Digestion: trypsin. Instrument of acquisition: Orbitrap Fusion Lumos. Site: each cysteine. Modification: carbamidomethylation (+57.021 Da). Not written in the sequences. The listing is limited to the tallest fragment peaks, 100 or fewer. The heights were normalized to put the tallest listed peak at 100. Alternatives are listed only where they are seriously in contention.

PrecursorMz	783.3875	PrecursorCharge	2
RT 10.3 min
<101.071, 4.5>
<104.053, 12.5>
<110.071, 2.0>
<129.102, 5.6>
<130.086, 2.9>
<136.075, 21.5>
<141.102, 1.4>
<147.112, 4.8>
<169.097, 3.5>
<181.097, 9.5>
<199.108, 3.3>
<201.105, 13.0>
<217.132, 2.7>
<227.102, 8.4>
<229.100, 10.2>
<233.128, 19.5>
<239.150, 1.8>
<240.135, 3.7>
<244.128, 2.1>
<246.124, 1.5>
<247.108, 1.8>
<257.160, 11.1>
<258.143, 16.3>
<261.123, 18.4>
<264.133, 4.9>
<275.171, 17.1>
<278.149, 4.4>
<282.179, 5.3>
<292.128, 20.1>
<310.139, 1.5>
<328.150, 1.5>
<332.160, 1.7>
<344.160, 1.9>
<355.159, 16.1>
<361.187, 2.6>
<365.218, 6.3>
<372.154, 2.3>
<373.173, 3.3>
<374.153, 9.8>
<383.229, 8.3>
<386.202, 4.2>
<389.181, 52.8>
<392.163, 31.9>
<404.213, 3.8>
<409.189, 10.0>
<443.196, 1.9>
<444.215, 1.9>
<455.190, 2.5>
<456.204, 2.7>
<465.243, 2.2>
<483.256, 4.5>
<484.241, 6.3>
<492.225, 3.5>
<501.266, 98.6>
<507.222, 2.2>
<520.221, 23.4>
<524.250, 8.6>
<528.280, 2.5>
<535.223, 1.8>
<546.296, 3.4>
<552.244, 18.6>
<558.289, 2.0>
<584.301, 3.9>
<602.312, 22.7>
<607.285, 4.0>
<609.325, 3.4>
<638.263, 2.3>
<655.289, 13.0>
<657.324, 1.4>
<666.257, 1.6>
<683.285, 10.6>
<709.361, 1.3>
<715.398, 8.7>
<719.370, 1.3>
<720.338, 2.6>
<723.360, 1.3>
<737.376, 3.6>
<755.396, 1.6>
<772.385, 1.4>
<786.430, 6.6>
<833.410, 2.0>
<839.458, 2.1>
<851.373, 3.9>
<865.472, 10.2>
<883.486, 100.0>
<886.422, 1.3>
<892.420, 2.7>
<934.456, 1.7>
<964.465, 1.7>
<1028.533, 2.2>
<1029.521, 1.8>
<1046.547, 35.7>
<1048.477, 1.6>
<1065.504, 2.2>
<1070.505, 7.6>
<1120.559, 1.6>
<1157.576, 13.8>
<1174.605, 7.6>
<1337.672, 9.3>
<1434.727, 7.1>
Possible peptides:
1. MPYQYPALTPEQK (0.99)
Elemental formula: C72H108N16O21S
Mass error: +0.6 ppm
Explained intensity: 88%
Stretches of unproven order: none
Peak labels: 101.07: imm(Q), 104.05: imm(M), 129.10: y1-H2O, 130.09: y1-NH3, 136.08: imm(Y), 141.10: PA-CO internal, 147.11: y1, 169.10: PA internal, 181.10: TP-H2O internal, 199.11: TP internal, 201.11: a2, 227.10: PE internal, 229.10: b2, 233.13: PY-CO internal, 257.16: y2-H2O, 258.14: y2-NH3, 261.12: PY internal, 264.13: YQ-CO internal, 275.17: y2, 282.18: PAL internal, 292.13: YQ internal, 310.14: TPE-H2O internal, 328.15: TPE internal, 332.16: YPA internal, 355.16: PEQ internal, 374.15: b3-H2O, 383.23: PALT internal, 386.20: y3-H2O, 389.18: PYQ internal, 392.16: b3, 404.21: y3, 455.19: YQY internal, 456.20: TPEQ internal, 483.26: y4-H2O, 484.24: y4-NH3, 492.23: a4, 501.27: y4, 520.22: b4, 552.24: PYQY internal, 584.30: y5-H2O, 602.31: y5, 609.33: PALTPE internal, 655.29: a5, 666.26: b5-NH3, 683.29: b5, 715.40: y6, 720.34: PYQYPA internal, 786.43: y7, 851.37: b7, 865.47: y8-H2O, 883.49: y8, 964.47: b8, 1028.53: y9-H2O, 1029.52: y9-NH3, 1046.55: y9, 1048.48: b9-NH3, 1065.50: b9, 1157.58: y10-NH3, 1174.61: y10, 1337.67: y11, 1434.73: y12